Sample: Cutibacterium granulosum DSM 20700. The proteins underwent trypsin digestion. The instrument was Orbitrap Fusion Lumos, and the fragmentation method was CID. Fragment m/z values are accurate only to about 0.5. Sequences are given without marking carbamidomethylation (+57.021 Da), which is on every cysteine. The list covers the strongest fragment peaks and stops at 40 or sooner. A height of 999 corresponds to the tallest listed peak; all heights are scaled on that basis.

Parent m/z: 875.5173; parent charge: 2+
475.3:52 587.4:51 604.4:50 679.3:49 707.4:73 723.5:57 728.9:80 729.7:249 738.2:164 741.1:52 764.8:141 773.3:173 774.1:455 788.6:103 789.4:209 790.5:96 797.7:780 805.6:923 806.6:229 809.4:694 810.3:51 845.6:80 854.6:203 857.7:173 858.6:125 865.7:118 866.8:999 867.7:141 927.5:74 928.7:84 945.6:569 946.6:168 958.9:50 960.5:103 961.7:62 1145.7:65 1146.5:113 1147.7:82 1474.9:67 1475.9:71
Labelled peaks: parent-H2O++ = 866.8; b7 = 805.6; y13++ = 797.7; y7 = 945.6; b7 13C = 806.6; y6 = 789.4; y7 13C = 946.6; y6 13C = 790.5; y7-NH3 = 928.7; y7-H2O = 927.5; y12++ = 741.1
Possible identities:
1. RLIHLGDRPYQLLR	0.90
Calculated monoisotopic mass: 1749.0162 Da
Matched intensity: 52%
Backbone bonds with an ion: 4 of 13
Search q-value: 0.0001